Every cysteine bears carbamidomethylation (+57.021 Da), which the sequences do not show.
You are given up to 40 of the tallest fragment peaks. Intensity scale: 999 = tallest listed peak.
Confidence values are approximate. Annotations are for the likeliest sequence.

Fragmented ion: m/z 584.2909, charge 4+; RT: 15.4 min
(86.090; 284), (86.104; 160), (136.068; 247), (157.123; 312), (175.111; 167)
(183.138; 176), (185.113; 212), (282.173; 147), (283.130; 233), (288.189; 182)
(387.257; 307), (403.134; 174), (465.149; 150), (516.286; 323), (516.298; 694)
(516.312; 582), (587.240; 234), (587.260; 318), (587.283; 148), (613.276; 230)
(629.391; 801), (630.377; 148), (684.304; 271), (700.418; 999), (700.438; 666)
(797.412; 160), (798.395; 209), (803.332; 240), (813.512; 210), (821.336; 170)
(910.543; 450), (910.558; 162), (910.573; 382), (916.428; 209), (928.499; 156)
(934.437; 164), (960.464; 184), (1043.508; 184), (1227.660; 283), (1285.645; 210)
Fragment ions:
y4 516.312
y5 629.391
y6 700.438
y7 813.512
y8 910.573
y11 1227.660
b6 587.260
b8 797.412
b9 960.464
b3-NH3 283.130
Candidate peptides:
* ALN(deam)GTEPIYFDDSPLALEVIR | medium, 80%
Observed mass: 2333.134 Da

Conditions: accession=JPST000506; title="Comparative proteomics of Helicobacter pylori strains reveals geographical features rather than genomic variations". The sample: organism: Helicobacter pylori. Enzyme: trypsin.